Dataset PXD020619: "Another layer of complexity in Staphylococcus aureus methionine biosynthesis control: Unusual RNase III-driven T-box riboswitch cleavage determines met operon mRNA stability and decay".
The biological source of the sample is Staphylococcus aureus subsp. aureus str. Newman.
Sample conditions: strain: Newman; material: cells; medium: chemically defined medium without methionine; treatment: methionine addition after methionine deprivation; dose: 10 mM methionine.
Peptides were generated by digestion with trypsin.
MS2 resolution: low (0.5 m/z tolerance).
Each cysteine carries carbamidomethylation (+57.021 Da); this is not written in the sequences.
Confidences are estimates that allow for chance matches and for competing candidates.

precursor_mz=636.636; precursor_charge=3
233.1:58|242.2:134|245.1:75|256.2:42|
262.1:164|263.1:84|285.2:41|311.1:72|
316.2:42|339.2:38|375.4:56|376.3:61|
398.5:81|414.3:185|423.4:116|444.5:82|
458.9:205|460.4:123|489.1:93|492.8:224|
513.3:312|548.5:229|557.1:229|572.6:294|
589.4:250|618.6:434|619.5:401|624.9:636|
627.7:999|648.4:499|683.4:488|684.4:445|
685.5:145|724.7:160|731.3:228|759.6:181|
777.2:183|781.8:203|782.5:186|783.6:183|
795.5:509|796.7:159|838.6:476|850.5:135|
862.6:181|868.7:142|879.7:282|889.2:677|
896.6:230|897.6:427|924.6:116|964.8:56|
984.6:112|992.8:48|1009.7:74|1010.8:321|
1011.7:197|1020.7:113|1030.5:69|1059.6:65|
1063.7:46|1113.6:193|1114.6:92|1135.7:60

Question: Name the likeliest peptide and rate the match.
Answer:
#1 MTLSHVEADEFSTFASK(+8)	99%

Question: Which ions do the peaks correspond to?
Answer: 242.2 (y2) | 460.4 (y4) | 648.4 (y6) | 795.5 (y7) | 398.5 (y7²⁺) | 924.6 (y8) | 781.8 (y14²⁺) | 838.6 (y15²⁺) | 889.2 (y16²⁺) | 233.1 (b2) | 984.6 (b9) | 1113.6 (b10) | 557.1 (b10²⁺) | 724.7 (b13²⁺) | 548.5 (b10-H2O²⁺) | 868.7 (b16-H2O²⁺) | 492.8 (b9²⁺ or y13³⁺) | 796.7 (y7 iso1) | 1114.6 (b10 iso1)

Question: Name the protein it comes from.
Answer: Uncharacterized protein (NWMN_0534, A0A0H3KB62), residues 16 to 32.

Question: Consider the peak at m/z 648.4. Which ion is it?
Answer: For m/z 648.4, the assignment is y6: the last 6 residues (STFASK), charge 1+.

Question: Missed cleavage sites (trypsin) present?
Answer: None were missed.